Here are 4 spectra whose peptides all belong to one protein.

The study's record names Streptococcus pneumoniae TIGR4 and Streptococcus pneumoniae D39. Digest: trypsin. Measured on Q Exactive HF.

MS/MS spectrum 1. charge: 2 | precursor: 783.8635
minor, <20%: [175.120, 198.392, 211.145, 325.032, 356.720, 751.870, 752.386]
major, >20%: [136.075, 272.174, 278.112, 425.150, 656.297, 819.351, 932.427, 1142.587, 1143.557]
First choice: YNM[+15.9949]PILYSC[+57.0215]HPR (prob. 99%)
Fragment matches:
ion	m/z
y9	1142.59
b2	278.11
y6	819.35
y7	932.43
y5	656.30
Imm-Y	136.08
b3	425.15
y2	272.17
y1	175.12
precursor-64^2	751.87
internal-PI	211.15

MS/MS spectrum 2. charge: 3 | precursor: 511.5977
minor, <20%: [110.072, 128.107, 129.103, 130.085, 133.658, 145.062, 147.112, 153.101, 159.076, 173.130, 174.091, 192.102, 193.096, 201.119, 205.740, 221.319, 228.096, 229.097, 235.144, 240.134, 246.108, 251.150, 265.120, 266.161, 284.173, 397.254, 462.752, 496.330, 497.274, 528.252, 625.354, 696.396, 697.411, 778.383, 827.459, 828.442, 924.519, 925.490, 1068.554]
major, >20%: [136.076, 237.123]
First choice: TYVTGSPMAEVLHK (prob. 99%)
Fragment matches:
ion	m/z
a2	237.12
Imm-Y	136.08
b2	265.12
y6	696.40
y2	284.17
y8^2	462.75
Imm-H	110.07
y2-18	266.16
internal-TG	159.08
y7	827.46
y4	496.33
y10	1068.55
y1	147.11
y3	397.25
internal-PMAEV	528.25
y1-18	129.10
internal-TGS	246.11
internal-LH	251.15
internal-GS	145.06
internal-TGS-18	228.10
y1-17	130.09

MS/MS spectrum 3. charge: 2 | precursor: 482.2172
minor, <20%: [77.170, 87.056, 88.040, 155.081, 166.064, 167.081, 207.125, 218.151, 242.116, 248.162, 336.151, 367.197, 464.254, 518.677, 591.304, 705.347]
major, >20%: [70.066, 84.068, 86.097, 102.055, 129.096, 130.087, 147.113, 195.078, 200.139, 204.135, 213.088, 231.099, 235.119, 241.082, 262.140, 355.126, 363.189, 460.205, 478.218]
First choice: EENIDTDK (prob. 99%)
Fragment matches:
ion	m/z
y4	478.22
y3	363.19
y1	147.11
b3-18	355.13
y2	262.14
b2-18	241.08
Imm-L/I	86.10
a2	231.10
y4-18	460.21
y1-17	130.09
a1	102.06
y6	705.35
y5	591.30
Imm-N	87.06
Imm-D	88.04

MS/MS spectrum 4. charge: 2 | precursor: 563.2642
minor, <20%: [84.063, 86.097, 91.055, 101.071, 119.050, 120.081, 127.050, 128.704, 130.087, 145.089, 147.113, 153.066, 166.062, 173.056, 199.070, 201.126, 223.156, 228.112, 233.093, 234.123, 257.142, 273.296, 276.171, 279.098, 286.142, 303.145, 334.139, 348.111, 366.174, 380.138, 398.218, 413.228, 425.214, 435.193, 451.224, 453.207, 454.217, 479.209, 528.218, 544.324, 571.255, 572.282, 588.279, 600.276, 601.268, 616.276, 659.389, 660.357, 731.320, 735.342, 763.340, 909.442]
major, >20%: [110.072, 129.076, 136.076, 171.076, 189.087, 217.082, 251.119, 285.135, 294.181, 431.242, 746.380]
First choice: TDYSDIHFK (prob. 99%)
Fragment matches:
ion	m/z
Imm-Y	136.08
b2	217.08
a2	189.09
Imm-H	110.07
y3	431.24
y6	746.38
y2	294.18
internal-HF	285.14
y4	544.32
internal-SDIH	453.21
y1	147.11
y7	909.44
internal-DIH	366.17
internal-IHF	398.22
y1-17	130.09
Imm-L/I	86.10
y2-18	276.17
y3-18	413.23
b3	380.14
Imm-F	120.08
internal-YSDI	479.21
b2-18	199.07
internal-DY	279.10

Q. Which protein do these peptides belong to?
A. UDP-N-acetylglucosamine 2-epimerase (cps4L, A0A0H2UNJ4, Streptococcus pneumoniae).

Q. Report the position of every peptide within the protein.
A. TDYSDIHFK (5-13), TYVTGSPMAEVLHK (179-192), EENIDTDK (221-228), YNMPILYSCHPR (244-255).

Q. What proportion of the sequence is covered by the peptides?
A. 43 of 394 residues, which is 11%.